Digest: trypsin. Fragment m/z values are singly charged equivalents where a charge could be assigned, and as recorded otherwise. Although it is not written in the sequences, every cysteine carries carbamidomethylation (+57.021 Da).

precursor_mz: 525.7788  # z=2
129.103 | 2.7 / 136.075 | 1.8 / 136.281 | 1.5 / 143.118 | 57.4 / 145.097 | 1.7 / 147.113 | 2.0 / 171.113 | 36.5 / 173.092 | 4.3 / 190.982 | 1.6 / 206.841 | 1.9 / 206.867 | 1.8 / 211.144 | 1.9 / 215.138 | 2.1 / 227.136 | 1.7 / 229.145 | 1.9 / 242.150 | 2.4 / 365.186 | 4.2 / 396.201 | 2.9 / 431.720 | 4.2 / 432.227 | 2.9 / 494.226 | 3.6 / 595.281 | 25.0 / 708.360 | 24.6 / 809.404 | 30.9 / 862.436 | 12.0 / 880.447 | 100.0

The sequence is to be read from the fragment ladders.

Taking the precursor at m/z 525.7788 with its charge of 2+, we get a neutral mass of 1049.543 Da.

y ions in order from the C-terminus, measured from water plus a proton (19.018):
y1 147.113: +128.095 = K
y3 365.186: +218.073 = a gap, perhaps A + M(+15.99), or M + S
y4 494.226: +129.040 = E
y5 595.281: +101.055 = T
y6 708.360: +113.079 = L/I
y7 809.404: +101.044 = T
y8 880.447: +71.043 = A
What remains between the final y ion and the whole peptide (MH+)? 170.10 = a gap, perhaps A + V, or G + L/I

The b series is read from the N-terminus and starts from a proton (1.007):
b2 171.113: +170.106 = a gap, perhaps A + V, or G + L/I
b3 242.150: +71.037 = A

Sequence with mass gaps: [170.106 Da]ATLTE[218.073 Da]K. Mass does not tell L from I, so L stands for either.

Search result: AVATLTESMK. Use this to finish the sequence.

- AV: calculated 170.106, observed 170.106
- SM: calculated 218.073, observed 218.073
The peptide's calculated mass is 1049.543 Da.

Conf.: 0.99
Fragment matches: y1-H2O (129.103), a2 (143.118), int AT-CO (145.097), y1 (147.113), b2 (171.113), int AT (173.092), int TL (215.138), b3 (242.150), y3 (365.186), y7-H2O++ (396.201), y8-H2O++ (431.720), y4 (494.226), y5 (595.281), y6 (708.360), y7 (809.404), y8-H2O (862.436), y8 (880.447)